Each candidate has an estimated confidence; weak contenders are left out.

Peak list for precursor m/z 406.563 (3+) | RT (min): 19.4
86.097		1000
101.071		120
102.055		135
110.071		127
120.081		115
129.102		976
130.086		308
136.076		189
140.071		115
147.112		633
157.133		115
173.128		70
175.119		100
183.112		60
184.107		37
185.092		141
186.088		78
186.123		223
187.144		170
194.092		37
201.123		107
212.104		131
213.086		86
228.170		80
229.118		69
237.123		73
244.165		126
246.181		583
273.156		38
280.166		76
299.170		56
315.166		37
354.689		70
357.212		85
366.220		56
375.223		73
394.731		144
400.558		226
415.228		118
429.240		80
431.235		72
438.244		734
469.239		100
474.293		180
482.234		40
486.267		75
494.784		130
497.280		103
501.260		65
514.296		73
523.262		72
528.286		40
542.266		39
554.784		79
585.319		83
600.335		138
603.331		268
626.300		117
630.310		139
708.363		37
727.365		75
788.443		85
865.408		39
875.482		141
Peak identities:
| m/z | ion |
|---|---|
| 147.112 | y1+ +K |
| 246.181 | y2+ +V |
| 375.223 | y3+ +E |
| 474.293 | y4+ +V |
| 603.331 | y5+ +E |
| 366.220 | y6++ +K |
| 788.443 | y7+ +G |
| 394.731 | y7++ |
| 875.482 | y8+ +S |
| 438.244 | y8++ |
| 494.784 | y9++ +I |
| 129.102 | y1-H2O+ |
| 130.086 | y1-NH3+ |
| 228.170 | y2-H2O+ |
| 357.212 | y3-H2O+ |
| 585.319 | y5-H2O+ |
| 429.240 | y8-H2O++ |
| 486.267 | y9-NH3++ |
| 212.104 | b2-H2O+ |
| 213.086 | b2-NH3+ |
| 469.239 | b5-H2O+ |
| 299.170 | b6-H2O++ |
| 727.365 | b7-NH3+ |
| 101.071 | a1+ |
| 400.558 | prec-H2O+++ |
| 173.128 | int. IS-CO |
| 183.112 | int. IS-H2O |
| 186.123 | int. GK |
| 201.123 | int. IS |
| 229.118 | int. EV |
| 273.156 | int. SGK |
| 315.166 | int. GKE |
| 86.097 | L/I immonium |
| 102.055 | E immonium |
Proposed peptide: QTISGKEVEVK
Match probability: 99%
Modified residues: none; Molecular formula: C52H92N14O19; Theoretical neutral mass: 1216.6663 Da; Intensity explained: 73%; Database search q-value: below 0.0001; Protein match: RRM domain-containing protein (100120768, A0A7M7LRB5); Location: 199-209; Taxon: Nasonia vitripennis; Observed mass: 1216.667 Da; Residues whose order the peaks leave open: Q1-T2

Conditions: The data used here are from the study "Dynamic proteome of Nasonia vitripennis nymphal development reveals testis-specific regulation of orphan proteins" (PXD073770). organism=Nasonia vitripennis. Digestion enzyme: trypsin. Instrument | Q Exactive HF.